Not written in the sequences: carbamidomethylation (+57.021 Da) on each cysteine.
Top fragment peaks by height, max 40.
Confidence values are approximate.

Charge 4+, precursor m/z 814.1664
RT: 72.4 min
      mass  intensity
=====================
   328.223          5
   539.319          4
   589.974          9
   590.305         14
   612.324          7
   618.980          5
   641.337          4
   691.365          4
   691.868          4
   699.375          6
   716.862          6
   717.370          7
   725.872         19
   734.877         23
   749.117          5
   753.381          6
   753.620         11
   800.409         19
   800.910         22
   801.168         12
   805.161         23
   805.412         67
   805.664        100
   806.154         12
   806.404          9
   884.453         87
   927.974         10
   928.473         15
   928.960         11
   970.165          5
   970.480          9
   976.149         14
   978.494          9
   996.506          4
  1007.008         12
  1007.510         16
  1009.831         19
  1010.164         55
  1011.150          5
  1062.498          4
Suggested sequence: LLTPNPGYGTQVGTSPAPTTPTEEEDLRRR (prob. 90%)
Monoisotopic mass: 3252.6375 Da
Share of listed intensity explained: 46%
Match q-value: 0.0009
Protein: Mucolipin-1 (Mcoln1, Q99J21)
Position in protein: 15-44
Protein's organism: Mus musculus
Ion assignments: 328.223 b3; 539.319 b5; 589.974 y15 3+; 590.305 y15 3+ isotope; 618.980 y16 3+; 800.409 y13 2+; 800.910 y13 2+ isotope; 884.453 y15 2+; 927.974 y16 2+; 928.473 y16 2+ isotope; 976.149 y27 3+; 978.494 y17 2+; 1007.008 y18 2+; 1007.510 y18 2+ isotope; 1009.831 y28 3+; 1010.164 y28 3+ isotope

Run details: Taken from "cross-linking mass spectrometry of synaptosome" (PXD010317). The sample is from Mus musculus. Recorded for this sample: run type: fraction series; strain: C57BL/6; material: cerebellum; extract: synaptosome fraction; treatment: DSSO cross-linking; fraction: SCX fraction 17. Enzyme: trypsin. Note that the data were acquired on LTQ Orbitrap Elite with CID fragmentation.